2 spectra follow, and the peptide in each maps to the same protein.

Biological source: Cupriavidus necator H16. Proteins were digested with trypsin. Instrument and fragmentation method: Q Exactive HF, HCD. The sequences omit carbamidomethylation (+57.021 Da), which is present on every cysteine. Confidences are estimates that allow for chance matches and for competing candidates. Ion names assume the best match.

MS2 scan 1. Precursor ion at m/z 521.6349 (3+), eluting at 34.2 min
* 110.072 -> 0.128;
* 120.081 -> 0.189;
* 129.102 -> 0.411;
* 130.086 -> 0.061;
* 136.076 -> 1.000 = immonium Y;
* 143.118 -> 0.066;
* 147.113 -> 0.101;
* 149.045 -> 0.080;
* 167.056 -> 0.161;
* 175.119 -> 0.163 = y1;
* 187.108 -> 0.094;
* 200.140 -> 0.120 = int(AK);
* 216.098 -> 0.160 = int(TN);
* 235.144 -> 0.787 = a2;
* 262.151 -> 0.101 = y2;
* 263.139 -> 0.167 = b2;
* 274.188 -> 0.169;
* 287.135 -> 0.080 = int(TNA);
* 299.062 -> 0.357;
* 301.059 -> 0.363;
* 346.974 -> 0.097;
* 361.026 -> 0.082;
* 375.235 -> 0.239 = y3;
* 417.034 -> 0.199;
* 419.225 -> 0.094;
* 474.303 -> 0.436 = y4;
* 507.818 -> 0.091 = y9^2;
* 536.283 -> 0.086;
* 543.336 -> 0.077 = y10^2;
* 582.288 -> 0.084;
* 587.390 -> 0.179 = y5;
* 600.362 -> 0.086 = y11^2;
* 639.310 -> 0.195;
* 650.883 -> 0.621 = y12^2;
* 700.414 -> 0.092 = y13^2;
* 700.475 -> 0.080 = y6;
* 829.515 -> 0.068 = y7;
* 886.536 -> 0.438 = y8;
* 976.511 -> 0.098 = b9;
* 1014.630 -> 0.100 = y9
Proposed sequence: YVTNAKGELIVISR, probability 0.99

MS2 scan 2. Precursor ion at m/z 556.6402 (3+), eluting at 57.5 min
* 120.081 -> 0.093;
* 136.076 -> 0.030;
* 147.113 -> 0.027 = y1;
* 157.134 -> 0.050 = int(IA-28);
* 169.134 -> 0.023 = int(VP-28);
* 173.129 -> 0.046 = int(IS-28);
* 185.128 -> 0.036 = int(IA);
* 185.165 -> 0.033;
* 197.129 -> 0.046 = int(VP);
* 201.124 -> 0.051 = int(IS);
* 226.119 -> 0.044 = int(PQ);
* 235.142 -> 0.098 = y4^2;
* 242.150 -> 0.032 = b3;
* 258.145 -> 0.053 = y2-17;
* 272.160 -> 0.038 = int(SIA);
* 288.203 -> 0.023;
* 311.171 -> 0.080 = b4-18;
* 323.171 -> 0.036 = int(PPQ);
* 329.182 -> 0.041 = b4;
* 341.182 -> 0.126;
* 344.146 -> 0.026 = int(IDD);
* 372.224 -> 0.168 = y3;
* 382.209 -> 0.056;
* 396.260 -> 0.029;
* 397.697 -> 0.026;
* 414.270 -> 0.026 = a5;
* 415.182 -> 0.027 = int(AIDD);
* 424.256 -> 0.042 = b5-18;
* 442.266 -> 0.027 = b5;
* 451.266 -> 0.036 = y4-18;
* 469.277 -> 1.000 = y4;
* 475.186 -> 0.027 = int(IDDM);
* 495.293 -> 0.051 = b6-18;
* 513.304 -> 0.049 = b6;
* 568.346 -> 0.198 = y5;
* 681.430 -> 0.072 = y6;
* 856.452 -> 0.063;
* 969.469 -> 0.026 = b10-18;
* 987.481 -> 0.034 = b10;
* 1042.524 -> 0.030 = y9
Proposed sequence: AGISIAIDDMLVPPQK, probability 0.99

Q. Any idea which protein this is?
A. DNA-directed RNA polymerase subunit beta' (rpoC, Q0K607).

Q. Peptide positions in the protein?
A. AGISIAIDDMLVPPQK (641-656), YVTNAKGELIVISR (972-985).

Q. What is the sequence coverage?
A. The coverage comes to 30 of 1415 residues, or 2%.